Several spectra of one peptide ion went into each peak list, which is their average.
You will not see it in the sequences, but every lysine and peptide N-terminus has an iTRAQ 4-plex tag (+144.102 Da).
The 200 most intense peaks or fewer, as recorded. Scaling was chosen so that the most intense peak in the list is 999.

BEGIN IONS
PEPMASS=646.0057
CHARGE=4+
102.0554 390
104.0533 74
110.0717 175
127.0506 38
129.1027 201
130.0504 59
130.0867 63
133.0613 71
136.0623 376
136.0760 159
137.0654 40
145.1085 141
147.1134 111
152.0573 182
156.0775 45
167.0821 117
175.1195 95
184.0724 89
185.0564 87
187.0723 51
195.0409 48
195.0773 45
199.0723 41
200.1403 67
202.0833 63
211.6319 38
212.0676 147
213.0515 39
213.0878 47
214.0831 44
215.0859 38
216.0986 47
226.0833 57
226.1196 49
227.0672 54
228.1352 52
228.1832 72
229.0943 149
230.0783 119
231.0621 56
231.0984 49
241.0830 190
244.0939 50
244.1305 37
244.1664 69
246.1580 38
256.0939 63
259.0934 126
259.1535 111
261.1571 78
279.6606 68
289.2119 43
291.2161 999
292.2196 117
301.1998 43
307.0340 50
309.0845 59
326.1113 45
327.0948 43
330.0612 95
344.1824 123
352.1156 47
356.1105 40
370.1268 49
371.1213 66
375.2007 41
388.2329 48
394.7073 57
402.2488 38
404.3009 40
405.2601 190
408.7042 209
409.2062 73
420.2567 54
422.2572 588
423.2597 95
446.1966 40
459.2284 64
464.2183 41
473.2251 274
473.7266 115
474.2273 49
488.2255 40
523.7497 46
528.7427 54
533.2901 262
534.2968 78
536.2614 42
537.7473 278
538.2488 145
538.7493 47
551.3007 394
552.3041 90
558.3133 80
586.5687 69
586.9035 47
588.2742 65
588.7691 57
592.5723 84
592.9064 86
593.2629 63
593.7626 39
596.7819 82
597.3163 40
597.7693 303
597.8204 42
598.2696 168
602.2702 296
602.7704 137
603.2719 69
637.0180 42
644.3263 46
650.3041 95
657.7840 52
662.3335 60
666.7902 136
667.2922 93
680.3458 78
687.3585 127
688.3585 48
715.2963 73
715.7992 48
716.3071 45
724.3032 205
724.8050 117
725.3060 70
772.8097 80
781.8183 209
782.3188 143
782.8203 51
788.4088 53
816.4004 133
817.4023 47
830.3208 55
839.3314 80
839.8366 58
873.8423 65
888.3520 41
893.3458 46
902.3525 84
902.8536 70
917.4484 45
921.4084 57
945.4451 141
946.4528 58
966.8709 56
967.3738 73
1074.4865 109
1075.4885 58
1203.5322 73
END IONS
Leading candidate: RGAEEEEEEEDDDS[Phospho]GEEMK
Assignment confidence: confident, 99%
Could also be: none
Modified residues: phosphorylation on S14
Formula: C92[13C]6H154N25[15N]2O50PS
Bonds covered: 14 of 18
Ion assignments: 102.0554 is immonium E | 104.0533 is immonium M | 145.1085 is tag ion | 187.0723 is GE internal | 211.6319 is y2(2+) | 231.0621 is DD internal | 231.0984 is EE-CO internal | 241.0830 is EE-H2O internal | 259.0934 is EE internal | 279.6606 is b4(2+) | 291.2161 is y1 | 292.2196 is y1 13C | 344.1824 is b5(2+) | 408.7042 is b6(2+) | 409.2062 is b6(2+) 13C | 422.2572 is y2 | 423.2597 is y2 13C | 464.2183 is b7-H2O(2+) | 473.2251 is b7(2+) | 473.7266 is b7(2+) 13C | 474.2273 is b7(2+) 13C2 | 528.7427 is b8-H2O(2+) | 533.2901 is y3-H2O | 534.2968 is y3-H2O 13C | 537.7473 is b8(2+) | 538.2488 is b8(2+) 13C | 538.7493 is b8(2+) 13C2 | 551.3007 is y3 | 552.3041 is y3 13C | 558.3133 is b4 | 593.2629 is b9-H2O(2+) | 593.7626 is b9-H2O(2+) 13C | 602.2702 is b9(2+) | 602.7704 is b9(2+) 13C | 603.2719 is b9(2+) 13C2 | 657.7840 is b10-H2O(2+) | 662.3335 is y4-H2O | 666.7902 is b10(2+) | 667.2922 is b10(2+) 13C | 680.3458 is y4 | 687.3585 is b5 | 688.3585 is b5 13C | 715.2963 is b11-H2O(2+) | 715.7992 is b11-H2O(2+) 13C | 716.3071 is b11-H2O(2+) 13C2 | 724.3032 is b11(2+) | 724.8050 is b11(2+) 13C | 725.3060 is b11(2+) 13C2 | 772.8097 is b12-H2O(2+) | 781.8183 is b12(2+) | 782.3188 is b12(2+) 13C | 782.8203 is b12(2+) 13C2 | 788.4088 is a6 | 816.4004 is b6 | 817.4023 is b6 13C | 830.3208 is b13-H2O(2+) | 839.3314 is b13(2+) | 839.8366 is b13(2+) 13C | 873.8423 is b14-H3PO4(2+) | 902.3525 is b15-H3PO4(2+) | 902.8536 is b15-H3PO4(2+) 13C | 917.4484 is a7 | 921.4084 is y7-H3PO4 | 945.4451 is b7 | 946.4528 is b7 13C | 966.8709 is b16-H3PO4(2+) | 967.3738 is b16-H3PO4(2+) 13C | 1074.4865 is b8 | 1075.4885 is b8 13C | 1203.5322 is b9

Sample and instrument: Material from Plasmodium falciparum was analysed. Ions fragmented via HCD.